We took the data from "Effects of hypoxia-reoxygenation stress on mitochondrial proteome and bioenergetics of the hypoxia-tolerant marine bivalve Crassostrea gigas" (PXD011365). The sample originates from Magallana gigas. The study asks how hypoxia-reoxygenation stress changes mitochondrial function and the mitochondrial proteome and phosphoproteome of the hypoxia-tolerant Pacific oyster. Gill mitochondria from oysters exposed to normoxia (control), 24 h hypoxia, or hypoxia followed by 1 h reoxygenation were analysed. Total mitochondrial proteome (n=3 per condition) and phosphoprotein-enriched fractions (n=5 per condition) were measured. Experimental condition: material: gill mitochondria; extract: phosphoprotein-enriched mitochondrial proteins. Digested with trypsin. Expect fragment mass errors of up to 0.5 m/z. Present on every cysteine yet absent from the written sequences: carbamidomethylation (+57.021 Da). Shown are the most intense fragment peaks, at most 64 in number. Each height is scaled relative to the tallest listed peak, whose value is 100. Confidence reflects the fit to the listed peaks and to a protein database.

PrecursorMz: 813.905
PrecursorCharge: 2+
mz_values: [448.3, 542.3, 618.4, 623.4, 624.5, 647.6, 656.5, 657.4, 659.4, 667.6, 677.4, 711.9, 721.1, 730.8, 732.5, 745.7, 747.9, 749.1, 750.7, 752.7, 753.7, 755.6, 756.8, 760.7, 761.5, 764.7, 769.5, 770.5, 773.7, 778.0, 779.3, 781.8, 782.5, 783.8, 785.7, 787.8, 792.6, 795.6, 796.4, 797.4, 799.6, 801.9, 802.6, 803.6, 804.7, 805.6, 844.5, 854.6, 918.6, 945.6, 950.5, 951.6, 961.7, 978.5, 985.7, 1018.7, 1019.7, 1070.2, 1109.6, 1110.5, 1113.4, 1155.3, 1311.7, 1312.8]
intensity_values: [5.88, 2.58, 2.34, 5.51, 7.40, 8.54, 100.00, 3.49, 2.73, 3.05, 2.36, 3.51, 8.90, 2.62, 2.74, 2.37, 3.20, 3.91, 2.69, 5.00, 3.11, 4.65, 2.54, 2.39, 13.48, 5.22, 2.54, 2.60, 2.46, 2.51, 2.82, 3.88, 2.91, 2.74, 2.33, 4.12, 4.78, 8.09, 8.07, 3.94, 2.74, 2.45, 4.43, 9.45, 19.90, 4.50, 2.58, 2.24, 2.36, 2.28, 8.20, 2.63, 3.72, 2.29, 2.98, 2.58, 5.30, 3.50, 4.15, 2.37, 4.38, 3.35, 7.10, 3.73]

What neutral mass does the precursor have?
1625.795 Da, which is the difference m/z − 1.00728 multiplied by 2.

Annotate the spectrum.
448.3 is y4 | 618.4 is y6 +GI | 803.6 is y8 +AN | 950.5 is y9 +M[Oxidation] | 1311.7 is y12 +PTY | 656.5 is y12^2+ | 721.1 is y13^2+ +E | 677.4 is b6 | 647.6 is y12-H2O^2+ | 659.4 is b6-H2O | 804.7 is p-H2O^2+ | 951.6 is y9 isotope | 1312.8 is y12 isotope

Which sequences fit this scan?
{"VSEPTYM[Oxidation]ANGITLSK": "almost certain"}